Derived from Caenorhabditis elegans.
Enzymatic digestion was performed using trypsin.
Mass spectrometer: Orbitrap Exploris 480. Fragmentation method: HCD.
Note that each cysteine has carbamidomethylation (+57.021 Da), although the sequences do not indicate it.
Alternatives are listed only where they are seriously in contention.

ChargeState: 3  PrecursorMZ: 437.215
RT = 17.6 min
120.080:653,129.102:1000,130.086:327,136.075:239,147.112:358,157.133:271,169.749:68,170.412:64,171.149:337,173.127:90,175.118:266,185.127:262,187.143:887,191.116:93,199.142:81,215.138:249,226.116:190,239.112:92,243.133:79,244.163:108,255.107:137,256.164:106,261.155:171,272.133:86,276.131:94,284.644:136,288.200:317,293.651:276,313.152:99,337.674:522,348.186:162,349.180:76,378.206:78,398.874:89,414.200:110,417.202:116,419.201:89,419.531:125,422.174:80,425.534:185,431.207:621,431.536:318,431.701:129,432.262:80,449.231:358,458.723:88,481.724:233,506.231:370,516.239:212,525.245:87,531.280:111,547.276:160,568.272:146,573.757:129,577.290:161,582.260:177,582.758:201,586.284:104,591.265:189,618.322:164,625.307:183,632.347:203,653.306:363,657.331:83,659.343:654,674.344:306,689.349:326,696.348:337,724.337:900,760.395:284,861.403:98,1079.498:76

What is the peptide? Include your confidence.
#1 DRFSFAHTSNK 99%

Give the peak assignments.
- 120.080: immonium F
- 129.102: y1-H2O
- 130.086: y1-NH3
- 147.112: y1
- 255.107: b2-NH3
- 261.155: y2
- 272.133: b2
- 284.644: y5-H2O++
- 293.651: y5++
- 348.186: y3
- 419.201: b3
- 431.207: b7++
- 431.536: p-NH3+++
- 449.231: y4
- 481.724: b8++
- 506.231: b4
- 516.239: b9-H2O++
- 525.245: b9++
- 568.272: y5-H2O
- 573.757: b10-NH3++
- 582.260: b10++
- 582.758: b10++ isotope
- 586.284: y5
- 625.307: a5
- 653.306: b5
- 657.331: y6
- 724.337: b6
- 861.403: b7

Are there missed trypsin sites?
The count is 1, after R2.

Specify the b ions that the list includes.
b2, b3, b4, b5, b6, b7, b8, b9 and b10.

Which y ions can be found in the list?
y1, y2, y3, y4, y5 and y6.

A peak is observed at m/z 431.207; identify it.
It is b7++ at m/z 431.207: the first 7 residues (DRFSFAH), charge 2+.